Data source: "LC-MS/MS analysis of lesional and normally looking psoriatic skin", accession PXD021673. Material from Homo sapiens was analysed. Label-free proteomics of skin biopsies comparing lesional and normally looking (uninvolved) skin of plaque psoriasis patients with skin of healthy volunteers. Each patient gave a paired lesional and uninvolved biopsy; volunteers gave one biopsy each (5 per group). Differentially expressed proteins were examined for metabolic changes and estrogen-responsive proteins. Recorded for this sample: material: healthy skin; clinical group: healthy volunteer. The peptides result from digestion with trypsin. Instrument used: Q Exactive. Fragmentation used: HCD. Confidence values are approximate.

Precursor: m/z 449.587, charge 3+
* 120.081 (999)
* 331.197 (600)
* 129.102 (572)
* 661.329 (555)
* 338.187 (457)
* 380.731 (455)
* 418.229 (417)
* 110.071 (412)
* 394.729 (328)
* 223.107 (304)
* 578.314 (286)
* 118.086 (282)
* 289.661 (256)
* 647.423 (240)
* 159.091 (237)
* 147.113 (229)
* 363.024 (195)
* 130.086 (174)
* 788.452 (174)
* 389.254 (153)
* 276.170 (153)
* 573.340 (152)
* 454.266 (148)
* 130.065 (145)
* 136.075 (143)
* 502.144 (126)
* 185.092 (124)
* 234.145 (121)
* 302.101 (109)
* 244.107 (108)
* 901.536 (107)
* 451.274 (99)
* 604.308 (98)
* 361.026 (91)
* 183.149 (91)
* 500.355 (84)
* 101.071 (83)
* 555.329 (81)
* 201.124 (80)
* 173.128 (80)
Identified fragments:
immonium F: 120.081
y3: 331.197
y1-H2O: 129.102
y6: 661.329
y4: 418.229
immonium W: 159.091
y1: 147.113
y1-NH3: 130.086
b3: 389.254
b2: 276.170
b5: 573.340
int. PS: 185.092
y2: 234.145
int. GW: 244.107
y5: 604.308
b5-H2O: 555.329
int. SL: 201.124
int. SL-CO: 173.128
Hits:
1. FKIPSLGWSPSK [near certain, 99%]
Formula: C65H99N15O16
Intensity explained: 52%
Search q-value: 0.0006
Source protein: Protein AHNAK2 (AHNAK2, Q8IVF2)
Neutral mass: 1345.739 Da
Order taken from the database: F1-K2, P4-S5